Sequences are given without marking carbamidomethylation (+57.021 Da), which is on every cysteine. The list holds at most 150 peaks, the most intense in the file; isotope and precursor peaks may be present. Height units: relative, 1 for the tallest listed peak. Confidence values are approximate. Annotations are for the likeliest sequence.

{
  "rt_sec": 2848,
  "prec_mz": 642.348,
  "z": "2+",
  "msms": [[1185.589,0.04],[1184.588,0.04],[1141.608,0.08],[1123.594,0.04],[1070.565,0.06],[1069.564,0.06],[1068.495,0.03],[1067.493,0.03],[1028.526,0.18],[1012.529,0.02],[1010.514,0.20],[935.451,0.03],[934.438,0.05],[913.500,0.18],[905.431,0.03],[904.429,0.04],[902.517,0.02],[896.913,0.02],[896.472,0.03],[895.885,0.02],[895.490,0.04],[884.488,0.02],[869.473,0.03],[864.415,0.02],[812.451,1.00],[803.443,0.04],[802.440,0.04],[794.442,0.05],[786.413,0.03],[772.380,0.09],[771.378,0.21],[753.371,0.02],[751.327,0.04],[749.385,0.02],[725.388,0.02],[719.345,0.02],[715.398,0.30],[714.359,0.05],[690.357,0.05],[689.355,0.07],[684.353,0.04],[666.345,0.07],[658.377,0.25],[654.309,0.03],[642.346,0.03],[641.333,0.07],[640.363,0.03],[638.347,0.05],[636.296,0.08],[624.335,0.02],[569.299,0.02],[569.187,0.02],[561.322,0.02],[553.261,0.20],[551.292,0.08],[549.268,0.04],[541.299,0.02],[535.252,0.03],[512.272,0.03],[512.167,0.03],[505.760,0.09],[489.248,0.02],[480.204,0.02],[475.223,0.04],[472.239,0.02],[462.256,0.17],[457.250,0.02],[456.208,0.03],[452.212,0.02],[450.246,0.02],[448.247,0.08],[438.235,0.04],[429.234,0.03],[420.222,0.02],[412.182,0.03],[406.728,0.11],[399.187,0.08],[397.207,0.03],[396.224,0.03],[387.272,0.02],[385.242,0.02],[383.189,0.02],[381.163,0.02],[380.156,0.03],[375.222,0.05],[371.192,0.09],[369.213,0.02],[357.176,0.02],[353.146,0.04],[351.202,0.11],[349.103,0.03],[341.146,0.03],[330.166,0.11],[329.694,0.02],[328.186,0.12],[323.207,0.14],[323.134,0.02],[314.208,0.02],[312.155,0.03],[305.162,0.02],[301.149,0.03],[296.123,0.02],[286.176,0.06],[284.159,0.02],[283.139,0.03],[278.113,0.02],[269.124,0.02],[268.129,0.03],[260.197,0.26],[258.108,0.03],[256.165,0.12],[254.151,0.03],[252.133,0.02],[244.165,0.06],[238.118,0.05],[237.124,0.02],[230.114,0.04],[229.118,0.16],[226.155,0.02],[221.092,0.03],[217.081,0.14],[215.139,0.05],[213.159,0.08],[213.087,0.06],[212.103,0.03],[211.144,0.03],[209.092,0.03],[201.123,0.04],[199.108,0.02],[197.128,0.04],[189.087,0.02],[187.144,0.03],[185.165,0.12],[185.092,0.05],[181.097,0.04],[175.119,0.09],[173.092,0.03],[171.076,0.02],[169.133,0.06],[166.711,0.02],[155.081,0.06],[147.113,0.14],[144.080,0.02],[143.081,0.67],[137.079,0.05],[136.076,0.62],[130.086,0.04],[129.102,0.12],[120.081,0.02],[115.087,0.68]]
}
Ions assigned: 115.09 = a1, 129.10 = y1-H2O, 130.09 = y1-NH3, 143.08 = b1, 147.11 = y1, 155.08 = PG internal, 169.13 = PV-CO internal, 181.10 = TP-H2O internal, 189.09 = DT-CO internal, 197.13 = PV internal, 199.11 = TP internal, 201.12 = LD-CO internal, 217.08 = DT internal, 229.12 = LD internal, 252.13 = PGP internal, 254.15 = GPV internal, 256.17 = b2, 260.20 = y2, 284.16 = PVS internal, 312.16 = LDT-H2O internal, 329.69 = y6++, 330.17 = LDT internal, 351.20 = PGPV internal, 371.19 = b3, 375.22 = y3, 399.19 = PVSD internal, 406.73 = y8++, 438.24 = PGPVS internal, 448.25 = y9-H2O++, 457.25 = y9++, 462.26 = y4, 472.24 = b4, 505.76 = y10-H2O++, 512.27 = PVSDL internal, 553.26 = PGPVSD internal, 561.32 = y5, 640.36 = y6-H2O, 642.35 = parent++, 658.38 = y6, 715.40 = y7, 794.44 = y8-H2O, 812.45 = y8, 895.49 = y9-H2O, 896.47 = y9-NH3, 913.50 = y9, 1010.51 = y10-H2O, 1028.53 = y10, 1123.59 = y11-H2O, 1141.61 = y11
Leading candidate: [Carbamyl]-VLDTPGPVSDLK
Confidence in the match: firm, 99%
Chemical formula: C56H94N14O20
Calculated mass: 1282.6769 Da
Matched intensity: 59%
Backbone bonds with an ion: 11 of 11
From protein: Titin (TTN, Q8WZ42)
Protein's organism: Homo sapiens
Measured neutral mass: 1282.681 Da

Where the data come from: organism=Homo sapiens. Recorded for this sample: clinical group: histologically normal; time: adult; material: heart; extract: basic reversed-phase peptide fractionation; method: basic reversed-phase fractionation, LTQ Orbitrap Velos; fraction: 02. The protease here was trypsin. The method of fragmentation was HCD.